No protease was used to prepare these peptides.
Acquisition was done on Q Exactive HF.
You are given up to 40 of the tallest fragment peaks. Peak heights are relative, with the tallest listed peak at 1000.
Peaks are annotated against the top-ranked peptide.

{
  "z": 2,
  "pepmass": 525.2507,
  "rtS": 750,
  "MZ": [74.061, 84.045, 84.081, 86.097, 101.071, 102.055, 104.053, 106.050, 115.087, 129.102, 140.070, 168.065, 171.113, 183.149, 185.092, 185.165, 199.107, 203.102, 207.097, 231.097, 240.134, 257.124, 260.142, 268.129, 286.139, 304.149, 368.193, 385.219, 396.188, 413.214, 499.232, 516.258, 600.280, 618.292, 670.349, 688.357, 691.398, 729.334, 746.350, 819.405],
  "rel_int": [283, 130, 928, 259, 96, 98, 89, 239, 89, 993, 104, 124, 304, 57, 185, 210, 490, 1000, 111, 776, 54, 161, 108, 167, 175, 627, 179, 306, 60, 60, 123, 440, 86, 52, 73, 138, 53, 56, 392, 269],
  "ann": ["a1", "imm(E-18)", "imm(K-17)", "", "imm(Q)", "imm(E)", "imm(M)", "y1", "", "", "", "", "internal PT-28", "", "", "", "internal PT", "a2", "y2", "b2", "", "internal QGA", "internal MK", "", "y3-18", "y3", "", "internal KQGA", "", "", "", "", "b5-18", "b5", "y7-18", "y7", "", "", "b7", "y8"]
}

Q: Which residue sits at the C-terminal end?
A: Serine [S].

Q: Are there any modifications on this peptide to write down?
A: No reportable modification.

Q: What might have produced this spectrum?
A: TEMKQGAPTS
Estimated confidence: 99%

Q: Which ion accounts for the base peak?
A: Peak at m/z 203.102, assigned a2: the first 2 residues (TE), charge 1+, minus CO.

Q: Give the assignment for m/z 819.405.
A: The ion observed at m/z 819.405 is y8. It represents the last 8 residues (MKQGAPTS), charge 1+.

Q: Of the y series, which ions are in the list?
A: y1, y2, y3, y7 and y8.